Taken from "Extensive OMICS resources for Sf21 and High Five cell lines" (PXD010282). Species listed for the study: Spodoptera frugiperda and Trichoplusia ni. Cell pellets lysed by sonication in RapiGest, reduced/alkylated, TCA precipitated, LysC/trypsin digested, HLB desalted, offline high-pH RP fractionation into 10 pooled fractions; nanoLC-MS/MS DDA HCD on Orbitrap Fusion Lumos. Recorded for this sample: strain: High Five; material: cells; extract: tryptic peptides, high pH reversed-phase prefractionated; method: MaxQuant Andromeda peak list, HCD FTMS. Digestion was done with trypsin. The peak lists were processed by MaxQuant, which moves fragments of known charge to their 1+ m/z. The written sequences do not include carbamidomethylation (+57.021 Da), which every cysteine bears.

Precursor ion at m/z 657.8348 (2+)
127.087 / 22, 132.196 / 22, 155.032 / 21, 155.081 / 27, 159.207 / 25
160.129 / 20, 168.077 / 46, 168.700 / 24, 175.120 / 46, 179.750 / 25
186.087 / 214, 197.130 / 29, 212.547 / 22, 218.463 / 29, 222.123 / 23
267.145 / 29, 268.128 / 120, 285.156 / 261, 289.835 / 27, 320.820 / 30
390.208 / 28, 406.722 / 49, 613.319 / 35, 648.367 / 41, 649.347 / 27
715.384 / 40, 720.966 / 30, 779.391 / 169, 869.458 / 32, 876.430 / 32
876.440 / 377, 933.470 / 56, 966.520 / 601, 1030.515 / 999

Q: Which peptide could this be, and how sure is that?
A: QGVPGPPGVM(ox)GFR
Conf.: 0.99

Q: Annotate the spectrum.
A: y1 at 175.120 | y7 at 779.391 | y8 at 876.440 | y9 at 933.470 | y10 at 1030.515 | b2 at 186.087 | b3 at 285.156 | y7-64 at 715.384 | y9-64 at 869.458 | y10-64 at 966.520 | b2-18 at 168.077 | b3-18 at 267.145 | b3-17 at 268.128 | int PG-28 at 127.087 | int PG at 155.081 | int VP at 197.130

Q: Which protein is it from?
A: Collagen alpha-1(IV) chain (LOC113501211, A0A7E5WD26, Trichoplusia ni), residues 179 to 191.

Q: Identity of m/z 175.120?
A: Identity of m/z 175.120: y1 - the last residue (R), charge 1+.

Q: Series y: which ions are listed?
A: y1, y7, y8, y9 and y10.

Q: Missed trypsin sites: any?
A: No site was missed.